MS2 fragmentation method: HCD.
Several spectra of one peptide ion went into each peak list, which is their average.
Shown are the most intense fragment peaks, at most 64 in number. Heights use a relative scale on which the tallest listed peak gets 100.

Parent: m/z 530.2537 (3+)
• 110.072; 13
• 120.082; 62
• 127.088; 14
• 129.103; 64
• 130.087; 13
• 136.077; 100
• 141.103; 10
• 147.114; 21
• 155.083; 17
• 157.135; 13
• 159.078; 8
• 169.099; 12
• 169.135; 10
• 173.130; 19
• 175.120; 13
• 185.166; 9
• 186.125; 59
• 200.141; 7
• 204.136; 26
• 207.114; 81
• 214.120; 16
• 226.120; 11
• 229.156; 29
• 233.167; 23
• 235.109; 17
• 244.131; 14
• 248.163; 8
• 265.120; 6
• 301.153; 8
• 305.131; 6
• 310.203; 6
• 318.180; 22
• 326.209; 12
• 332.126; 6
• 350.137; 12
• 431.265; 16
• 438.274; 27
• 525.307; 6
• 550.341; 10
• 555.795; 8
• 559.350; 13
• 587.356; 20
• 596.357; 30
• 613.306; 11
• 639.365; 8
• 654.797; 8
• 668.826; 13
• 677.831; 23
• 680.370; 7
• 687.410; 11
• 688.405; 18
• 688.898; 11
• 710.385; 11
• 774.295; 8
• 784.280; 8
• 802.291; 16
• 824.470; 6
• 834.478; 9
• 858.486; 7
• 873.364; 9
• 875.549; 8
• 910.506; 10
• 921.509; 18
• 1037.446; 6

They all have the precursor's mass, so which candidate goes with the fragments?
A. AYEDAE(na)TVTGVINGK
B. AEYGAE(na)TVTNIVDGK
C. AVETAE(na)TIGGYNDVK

Candidate A.

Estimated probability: 0.99
Peak assignments:
* 136.077 = imm(Y)
* 207.114 = a2+
* 129.103 = y1-H2O+
* 186.125 = y2-H2O+
* 204.136 = y2+
* 677.831 = y13++
* 318.180 = y3+
* 147.114 = y1+
* 587.356 = y6+
* 688.405 = y7+
* 235.109 = b2+
* 431.265 = y4+
* 802.291 = b7+
* 668.826 = y13-H2O++
* 130.087 = y1-NH3+
* 613.306 = y12++
* 301.153 = y3-NH3+
* 555.795 = y11++
* 784.280 = b7-H2O+
* 774.295 = a7+